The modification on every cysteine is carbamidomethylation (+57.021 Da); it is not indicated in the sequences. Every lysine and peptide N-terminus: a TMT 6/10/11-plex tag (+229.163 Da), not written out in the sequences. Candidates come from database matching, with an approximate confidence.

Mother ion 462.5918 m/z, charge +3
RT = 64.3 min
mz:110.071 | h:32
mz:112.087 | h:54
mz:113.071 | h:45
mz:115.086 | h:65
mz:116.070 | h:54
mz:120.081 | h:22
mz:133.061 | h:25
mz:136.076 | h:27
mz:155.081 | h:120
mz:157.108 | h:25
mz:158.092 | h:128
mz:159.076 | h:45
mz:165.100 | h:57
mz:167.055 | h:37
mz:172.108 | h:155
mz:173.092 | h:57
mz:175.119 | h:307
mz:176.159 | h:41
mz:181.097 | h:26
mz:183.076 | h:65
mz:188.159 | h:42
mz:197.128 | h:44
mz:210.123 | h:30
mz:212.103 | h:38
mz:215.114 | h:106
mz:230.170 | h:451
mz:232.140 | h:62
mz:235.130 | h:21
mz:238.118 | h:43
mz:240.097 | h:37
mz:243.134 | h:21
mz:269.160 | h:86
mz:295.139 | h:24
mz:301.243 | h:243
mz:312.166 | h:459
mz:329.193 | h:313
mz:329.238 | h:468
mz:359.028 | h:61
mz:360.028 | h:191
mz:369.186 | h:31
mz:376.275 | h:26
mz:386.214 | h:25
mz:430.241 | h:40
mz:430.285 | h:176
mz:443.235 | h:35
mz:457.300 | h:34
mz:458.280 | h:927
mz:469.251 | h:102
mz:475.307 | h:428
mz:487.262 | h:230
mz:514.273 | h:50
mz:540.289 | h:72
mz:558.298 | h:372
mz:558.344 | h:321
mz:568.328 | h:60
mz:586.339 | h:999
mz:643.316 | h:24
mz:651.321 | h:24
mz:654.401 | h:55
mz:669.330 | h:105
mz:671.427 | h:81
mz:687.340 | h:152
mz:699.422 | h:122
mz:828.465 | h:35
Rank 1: VEQIEAGTPGR 99%
Modifications: only the fixed ones | Precursor mass error: +1.6 ppm | Intensity explained: 77% | Cleavages seen: 10 of 10 | From protein: Thioredoxin reductase 1, cytoplasmic (TXNRD1, Q16881) | Position in protein: 406-416 | Species: Homo sapiens
Identified fragments:
mz:110.071 | h:32 | label:?
mz:112.087 | h:54 | label:Imm-R-NH3
mz:113.071 | h:45 | label:?
mz:115.086 | h:65 | label:?
mz:116.070 | h:54 | label:?
mz:120.081 | h:22 | label:?
mz:133.061 | h:25 | label:?
mz:136.076 | h:27 | label:?
mz:155.081 | h:120 | label:int. PG
mz:157.108 | h:25 | label:y1-H2O
mz:158.092 | h:128 | label:y1-NH3
mz:159.076 | h:45 | label:int. GT
mz:165.100 | h:57 | label:y3++
mz:167.055 | h:37 | label:?
mz:172.108 | h:155 | label:?
mz:173.092 | h:57 | label:?
mz:175.119 | h:307 | label:y1
mz:176.159 | h:41 | label:?
mz:181.097 | h:26 | label:?
mz:183.076 | h:65 | label:?
mz:188.159 | h:42 | label:?
mz:197.128 | h:44 | label:?
mz:210.123 | h:30 | label:?
mz:212.103 | h:38 | label:?
mz:215.114 | h:106 | label:y2-NH3
mz:230.170 | h:451 | label:tag ion
mz:232.140 | h:62 | label:y2
mz:235.130 | h:21 | label:y5-H2O++
mz:238.118 | h:43 | label:?
mz:240.097 | h:37 | label:?
mz:243.134 | h:21 | label:int. IE
mz:269.160 | h:86 | label:?
mz:295.139 | h:24 | label:?
mz:301.243 | h:243 | label:a1
mz:312.166 | h:459 | label:y3-NH3
mz:329.193 | h:313 | label:y3
mz:329.238 | h:468 | label:b1
mz:359.028 | h:61 | label:?
mz:360.028 | h:191 | label:?
mz:369.186 | h:31 | label:?
mz:376.275 | h:26 | label:?
mz:386.214 | h:25 | label:?
mz:430.241 | h:40 | label:y4
mz:430.285 | h:176 | label:a2
mz:443.235 | h:35 | label:?
mz:457.300 | h:34 | label:?
mz:458.280 | h:927 | label:b2
mz:469.251 | h:102 | label:y5-H2O
mz:475.307 | h:428 | label:?
mz:487.262 | h:230 | label:y5
mz:514.273 | h:50 | label:?
mz:540.289 | h:72 | label:y6-H2O
mz:558.298 | h:372 | label:y6
mz:558.344 | h:321 | label:a3
mz:568.328 | h:60 | label:b3-H2O
mz:586.339 | h:999 | label:b3
mz:643.316 | h:24 | label:?
mz:651.321 | h:24 | label:?
mz:654.401 | h:55 | label:?
mz:669.330 | h:105 | label:y7-H2O
mz:671.427 | h:81 | label:a4
mz:687.340 | h:152 | label:y7
mz:699.422 | h:122 | label:b4
mz:828.465 | h:35 | label:b5

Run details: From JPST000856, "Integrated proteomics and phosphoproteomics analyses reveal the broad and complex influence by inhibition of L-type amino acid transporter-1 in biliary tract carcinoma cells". The sample derives from Homo sapiens. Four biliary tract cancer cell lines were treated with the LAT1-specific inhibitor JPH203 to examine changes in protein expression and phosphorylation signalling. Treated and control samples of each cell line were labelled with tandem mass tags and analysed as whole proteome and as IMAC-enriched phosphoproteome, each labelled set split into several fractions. Sample details: strain: KKU-100; material: biliary tract cancer cells; extract: whole proteome. Protease for the digest: trypsin. Tandem mass spectra were obtained on Q Exactive.